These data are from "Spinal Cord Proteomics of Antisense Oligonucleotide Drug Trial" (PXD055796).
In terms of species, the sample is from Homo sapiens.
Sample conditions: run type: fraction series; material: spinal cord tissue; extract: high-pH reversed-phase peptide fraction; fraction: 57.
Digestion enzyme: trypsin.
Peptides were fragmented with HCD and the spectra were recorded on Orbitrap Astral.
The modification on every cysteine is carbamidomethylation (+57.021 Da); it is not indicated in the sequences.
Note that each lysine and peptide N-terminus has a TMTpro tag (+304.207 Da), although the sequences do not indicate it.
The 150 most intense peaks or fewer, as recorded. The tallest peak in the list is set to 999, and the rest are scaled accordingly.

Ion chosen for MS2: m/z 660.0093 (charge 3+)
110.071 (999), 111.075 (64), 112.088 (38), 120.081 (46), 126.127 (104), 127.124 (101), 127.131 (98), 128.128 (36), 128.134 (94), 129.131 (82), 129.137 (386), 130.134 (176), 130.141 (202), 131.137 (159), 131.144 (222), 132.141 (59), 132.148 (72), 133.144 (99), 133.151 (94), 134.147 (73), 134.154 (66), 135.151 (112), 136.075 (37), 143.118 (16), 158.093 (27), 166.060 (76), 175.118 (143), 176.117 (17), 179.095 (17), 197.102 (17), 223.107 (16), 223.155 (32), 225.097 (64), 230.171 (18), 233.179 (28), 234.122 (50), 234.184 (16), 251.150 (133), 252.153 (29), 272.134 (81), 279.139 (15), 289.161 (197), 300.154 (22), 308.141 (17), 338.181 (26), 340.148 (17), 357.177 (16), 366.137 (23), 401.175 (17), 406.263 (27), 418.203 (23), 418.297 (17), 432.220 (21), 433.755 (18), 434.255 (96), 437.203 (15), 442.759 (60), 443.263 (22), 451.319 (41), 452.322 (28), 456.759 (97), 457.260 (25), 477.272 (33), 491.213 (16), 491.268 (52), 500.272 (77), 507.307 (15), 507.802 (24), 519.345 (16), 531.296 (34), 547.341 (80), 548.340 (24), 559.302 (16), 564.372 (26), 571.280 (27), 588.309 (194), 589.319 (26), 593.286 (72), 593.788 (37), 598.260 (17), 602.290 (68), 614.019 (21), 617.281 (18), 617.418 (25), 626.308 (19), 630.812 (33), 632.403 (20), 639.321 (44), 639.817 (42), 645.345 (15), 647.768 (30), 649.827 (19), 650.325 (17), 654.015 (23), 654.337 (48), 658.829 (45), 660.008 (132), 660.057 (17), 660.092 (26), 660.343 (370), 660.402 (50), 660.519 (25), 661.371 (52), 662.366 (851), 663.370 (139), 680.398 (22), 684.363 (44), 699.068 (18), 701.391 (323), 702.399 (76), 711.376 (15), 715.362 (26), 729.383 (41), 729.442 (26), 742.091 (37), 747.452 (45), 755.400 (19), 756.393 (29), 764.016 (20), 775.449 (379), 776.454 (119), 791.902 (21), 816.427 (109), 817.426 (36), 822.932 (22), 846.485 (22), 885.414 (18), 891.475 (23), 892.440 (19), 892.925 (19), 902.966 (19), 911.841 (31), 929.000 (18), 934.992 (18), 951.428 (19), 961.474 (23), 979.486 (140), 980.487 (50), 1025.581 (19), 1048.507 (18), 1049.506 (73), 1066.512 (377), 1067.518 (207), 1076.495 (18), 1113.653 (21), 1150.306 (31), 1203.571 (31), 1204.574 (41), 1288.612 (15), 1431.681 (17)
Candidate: ELDLHSYDLGIENR
Confidence: 99%
Formula: C80[13C]7H137N21[15N]2O29
Calculated mass: 1977.0128 Da
Matched intensity: 79%
Bonds covered: 12 of 13
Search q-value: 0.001
Protein match: Isocitrate dehydrogenase [NADP] cytoplasmic (IDH1, O75874)
Observed mass: 1977.006 Da
Ions assigned: imm. H (110.071) | imm. H 13C (111.075) | imm. R-NH3 (112.088) | reporter ion (126.127) | reporter ion (127.124) | reporter ion (127.131) | reporter ion (128.128) | reporter ion (128.134) | reporter ion (129.131) | reporter ion (129.137) | reporter ion (130.134) | reporter ion (130.141) | reporter ion (131.137) | reporter ion (131.144) | reporter ion (132.141) | reporter ion (132.148) | reporter ion (133.144) | reporter ion (133.151) | reporter ion (134.147) | reporter ion (134.154) | reporter ion (135.151) | imm. Y (136.075) | y1-NH3 (158.093) | y1 (175.118) | int(HS-CO) (197.102) | int(LH-CO) (223.155) | int(HS) (225.097) | int(LH) (251.150) | int(LH) 13C (252.153) | y2-NH3 (272.134) | y2 (289.161) | int(GIE) (300.154) | int(LHS) (338.181) | int(IEN) (357.177) | y3-NH3 (401.175) | a1 (406.263) | y3 (418.203) | b1 (434.255) | b5++ (456.759) | b5++ 13C (457.260) | b6-H2O++ (491.268) | b6++ (500.272) | a2 (519.345) | b2 (547.341) | b2 13C (548.340) | y5-NH3 (571.280) | y5 (588.309) | y10-H2O++ (593.286) | y10-H2O++ 13C (593.788) | y10++ (602.290) | b8++ (639.321) | b8++ 13C (639.817) | y11-H2O++ (649.827) | y11-H2O++ 13C (650.325) | parent-NH3+++ (654.337) | parent+++ (660.008) | b3 (662.366) | b3 13C (663.370) | y6-NH3 (684.363) | y6 (701.391) | y6 13C (702.399) | b10-H2O++ (715.362) | a4 (747.452) | b4 (775.449) | b4 13C (776.454) | y7 (816.427) | y7 13C (817.426) | y8-H2O (961.474) | y8 (979.486) | y8 13C (980.487) | y9-H2O (1048.507) | y9 (1066.512) | y9 13C (1067.518) | y10 (1203.571) | y10 13C (1204.574) | y12 (1431.681)